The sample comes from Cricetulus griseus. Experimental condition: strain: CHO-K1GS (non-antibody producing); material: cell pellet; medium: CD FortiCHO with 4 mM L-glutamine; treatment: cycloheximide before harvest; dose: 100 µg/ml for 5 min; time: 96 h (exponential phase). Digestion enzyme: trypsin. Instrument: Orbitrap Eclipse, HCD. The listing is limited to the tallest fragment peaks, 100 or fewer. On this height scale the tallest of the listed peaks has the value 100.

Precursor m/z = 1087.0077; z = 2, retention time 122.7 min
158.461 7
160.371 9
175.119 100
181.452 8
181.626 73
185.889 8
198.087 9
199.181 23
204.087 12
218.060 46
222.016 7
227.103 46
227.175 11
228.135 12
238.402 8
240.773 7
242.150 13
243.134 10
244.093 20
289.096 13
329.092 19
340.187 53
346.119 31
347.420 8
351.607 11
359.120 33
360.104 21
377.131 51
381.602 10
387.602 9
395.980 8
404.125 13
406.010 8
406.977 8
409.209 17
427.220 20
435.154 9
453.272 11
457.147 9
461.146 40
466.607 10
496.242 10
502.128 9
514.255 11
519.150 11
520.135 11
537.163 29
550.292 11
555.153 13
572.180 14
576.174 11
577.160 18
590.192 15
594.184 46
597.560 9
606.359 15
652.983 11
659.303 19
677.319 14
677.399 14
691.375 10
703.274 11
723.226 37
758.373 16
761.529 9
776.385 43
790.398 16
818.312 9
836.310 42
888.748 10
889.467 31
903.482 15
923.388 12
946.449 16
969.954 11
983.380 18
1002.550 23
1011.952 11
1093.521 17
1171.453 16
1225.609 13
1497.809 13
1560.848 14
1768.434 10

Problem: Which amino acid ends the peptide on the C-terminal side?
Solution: Aspartate, written D.

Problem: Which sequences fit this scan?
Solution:
  IIPEISSYVSTFLEGC[+57.0215]QDD - 0.99

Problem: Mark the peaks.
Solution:
199.18	a2
227.18	b2
340.19	int. IPE
346.12	int. GC[+57.0215]Q
359.12	y3-H2O
360.10	y3-NH3
377.13	y3
404.13	int. C[+57.0215]QD
427.22	int. PEIS
453.27	b4
461.15	int. GC[+57.0215]QD
514.26	int. PEISS
519.15	y4-H2O
520.14	y4-NH3
537.16	y4
576.17	y5-H2O
577.16	y5-NH3
594.18	y5
677.32	int. PEISSY
723.23	y6
836.31	y7
903.48	b8
983.38	y8
1002.55	b9
1171.45	y10

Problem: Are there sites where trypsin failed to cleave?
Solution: There are none.

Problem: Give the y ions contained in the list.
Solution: y3, y4, y5, y6, y7, y8 and y10.

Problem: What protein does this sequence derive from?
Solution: Myb-binding protein 1A isoform X3 (Mybbp1a, A0A9J7GDD4), residues 347 to 365.